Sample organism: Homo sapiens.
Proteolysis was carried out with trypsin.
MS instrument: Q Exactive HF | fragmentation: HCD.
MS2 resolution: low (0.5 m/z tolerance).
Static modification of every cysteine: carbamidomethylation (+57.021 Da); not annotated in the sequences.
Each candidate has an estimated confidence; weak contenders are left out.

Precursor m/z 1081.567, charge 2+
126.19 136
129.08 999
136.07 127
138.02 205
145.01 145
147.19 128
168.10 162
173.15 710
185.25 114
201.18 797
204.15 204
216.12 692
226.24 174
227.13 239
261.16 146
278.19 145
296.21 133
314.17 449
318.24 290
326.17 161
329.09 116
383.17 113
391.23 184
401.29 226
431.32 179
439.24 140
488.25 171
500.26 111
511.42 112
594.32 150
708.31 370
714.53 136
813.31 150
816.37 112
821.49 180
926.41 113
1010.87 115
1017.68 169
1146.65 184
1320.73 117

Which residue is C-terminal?
Lysine, K.

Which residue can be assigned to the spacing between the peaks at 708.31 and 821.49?
The residue mass of leucine or isoleucine (L/I) is 113.08, which matches the gap of 113.18.

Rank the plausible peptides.
TVLSKPTDSSPEVINYLGNK, 99%

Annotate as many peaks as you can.
147.19 y1 | 261.16 y2 | 318.24 y3 | 431.32 y4 | 594.32 y5 | 708.31 y6 | 821.49 y7 | 1146.65 y10 | 1320.73 y12 | 201.18 b2 | 314.17 b3 | 401.29 b4 | 129.08 y1-H2O | 296.21 b3-H2O | 383.17 b4-H2O | 511.42 b5-H2O | 173.15 a2 | 136.07 Y immonium

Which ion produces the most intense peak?
Peak m/z 129.08 -> y1-H2O: the last residue (K), charge 1+ after loss of water.